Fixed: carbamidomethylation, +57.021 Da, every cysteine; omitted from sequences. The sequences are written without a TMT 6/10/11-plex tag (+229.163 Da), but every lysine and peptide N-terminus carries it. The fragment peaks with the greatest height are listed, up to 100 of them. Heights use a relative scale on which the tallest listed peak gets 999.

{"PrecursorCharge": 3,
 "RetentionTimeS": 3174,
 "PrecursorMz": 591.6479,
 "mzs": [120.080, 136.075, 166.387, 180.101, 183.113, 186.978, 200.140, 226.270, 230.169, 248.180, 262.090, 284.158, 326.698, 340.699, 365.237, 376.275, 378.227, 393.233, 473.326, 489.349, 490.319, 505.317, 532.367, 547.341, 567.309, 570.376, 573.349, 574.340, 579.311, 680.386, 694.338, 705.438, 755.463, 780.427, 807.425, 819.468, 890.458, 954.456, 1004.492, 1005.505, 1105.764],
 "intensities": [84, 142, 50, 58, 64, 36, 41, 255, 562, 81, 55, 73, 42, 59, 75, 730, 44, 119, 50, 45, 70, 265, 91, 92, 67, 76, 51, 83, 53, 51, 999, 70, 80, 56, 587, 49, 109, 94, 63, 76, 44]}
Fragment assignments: y1 +K (376.275); y2 +E (505.317); y4 +LS (705.438); y5 +N (819.468); b1 +Y (393.233); b2 +W (579.311); b3 +D (694.338); b4 +L (807.425); b5 +M[Oxidation] (954.456); y3-H2O (574.340); b5-CH4SO (890.458); a1 (365.237); immonium Y (136.075); whole tag (230.169)
Putative IDs:
1. YWDLM[Oxidation]NLSEK, 99%
Mods: oxidation on M5; Molecular formula: C75[13C]8H127N15[15N]2O23S; Monoisotopic mass: 1771.9221 Da; Matched intensity: 68%; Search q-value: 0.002; Source protein: GTP-binding protein 4 (GTPBP4, Q9BZE4); Residues: 416-425; Residues whose order the peaks leave open: L7-S8

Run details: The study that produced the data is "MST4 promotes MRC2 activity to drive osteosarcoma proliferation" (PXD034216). Sample: Homo sapiens. Conditions of this sample: strain: SaOS-2; material: osteosarcoma cells; tmt mix: MST4 overexpression and empty vector control, three replicates each. Enzyme used for proteolysis: trypsin. Tandem mass spectra were obtained on Orbitrap Fusion by means of HCD fragmentation.